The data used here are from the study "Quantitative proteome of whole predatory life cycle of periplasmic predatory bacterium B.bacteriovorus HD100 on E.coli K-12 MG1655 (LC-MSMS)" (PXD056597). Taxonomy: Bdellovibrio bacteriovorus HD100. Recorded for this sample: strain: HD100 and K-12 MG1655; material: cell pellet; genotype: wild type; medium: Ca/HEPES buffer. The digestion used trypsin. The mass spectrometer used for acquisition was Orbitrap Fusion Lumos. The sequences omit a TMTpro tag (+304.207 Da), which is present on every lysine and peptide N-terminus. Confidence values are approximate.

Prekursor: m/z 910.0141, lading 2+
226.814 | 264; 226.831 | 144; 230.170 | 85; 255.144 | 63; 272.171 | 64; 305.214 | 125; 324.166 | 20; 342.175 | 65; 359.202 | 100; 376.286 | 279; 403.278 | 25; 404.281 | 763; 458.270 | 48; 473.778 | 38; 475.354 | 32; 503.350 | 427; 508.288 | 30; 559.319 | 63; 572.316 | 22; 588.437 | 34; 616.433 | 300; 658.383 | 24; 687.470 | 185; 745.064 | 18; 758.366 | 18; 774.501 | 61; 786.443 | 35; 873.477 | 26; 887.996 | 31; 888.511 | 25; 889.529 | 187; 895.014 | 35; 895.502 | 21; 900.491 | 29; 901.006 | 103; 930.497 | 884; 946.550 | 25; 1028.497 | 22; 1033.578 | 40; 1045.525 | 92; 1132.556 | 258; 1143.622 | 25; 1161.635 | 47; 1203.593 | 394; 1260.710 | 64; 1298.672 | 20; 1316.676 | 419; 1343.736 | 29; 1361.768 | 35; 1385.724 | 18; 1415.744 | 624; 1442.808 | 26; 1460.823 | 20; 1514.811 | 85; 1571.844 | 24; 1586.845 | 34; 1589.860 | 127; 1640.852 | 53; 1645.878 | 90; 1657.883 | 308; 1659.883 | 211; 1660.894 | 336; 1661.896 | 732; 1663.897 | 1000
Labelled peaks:
tag ion: 305.214
precursor-H2O++: 901.006
b12-NH3: 1514.811
b9: 1260.710
y5: 559.319
b8: 1161.635
b7: 1033.578
y7: 786.443
b7-H2O++: 508.288
y8: 873.477
b6: 946.550
b8-H2O: 1143.622
y6: 658.383
b8-H2O++: 572.316
What it could be:
* RGNTGRSQVAEALR [0.90]
Modifications: only the fixed ones | Precursor error: -0.5 ppm | Intensity explained: 7% | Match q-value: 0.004 | Taxon: Bdellovibrio bacteriovorus